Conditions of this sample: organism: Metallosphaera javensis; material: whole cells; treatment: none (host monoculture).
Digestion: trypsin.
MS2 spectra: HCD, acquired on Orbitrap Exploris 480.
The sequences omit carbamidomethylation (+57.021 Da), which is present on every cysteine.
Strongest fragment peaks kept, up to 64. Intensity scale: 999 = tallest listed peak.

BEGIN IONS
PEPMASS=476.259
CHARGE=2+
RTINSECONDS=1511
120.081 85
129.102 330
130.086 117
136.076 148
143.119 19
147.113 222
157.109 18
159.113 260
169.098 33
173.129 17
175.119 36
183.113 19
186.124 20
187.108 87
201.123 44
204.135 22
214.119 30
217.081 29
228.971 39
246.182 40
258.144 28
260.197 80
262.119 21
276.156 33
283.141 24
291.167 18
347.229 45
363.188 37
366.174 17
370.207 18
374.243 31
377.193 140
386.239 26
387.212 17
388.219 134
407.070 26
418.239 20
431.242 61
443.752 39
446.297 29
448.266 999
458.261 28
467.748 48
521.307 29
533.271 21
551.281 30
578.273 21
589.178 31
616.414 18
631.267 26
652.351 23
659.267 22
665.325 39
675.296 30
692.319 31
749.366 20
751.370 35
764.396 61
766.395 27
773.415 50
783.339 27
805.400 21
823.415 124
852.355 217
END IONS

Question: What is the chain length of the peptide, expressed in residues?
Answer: A total of 8 residues.

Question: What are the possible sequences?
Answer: KGNMFNLK (prob. 0.99)

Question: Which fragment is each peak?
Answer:
120.081,imm F
129.102,y1-H2O
130.086,y1-NH3
147.113,y1
169.098,b2-NH3
186.124,b2
260.197,y2
283.141,b3-NH3
374.243,y3
467.748,precursor-NH3++
521.307,y4
578.273,b5
652.351,y5
675.296,b6-NH3
692.319,b6
749.366,y6-NH3
766.395,y6
805.400,b7
823.415,y7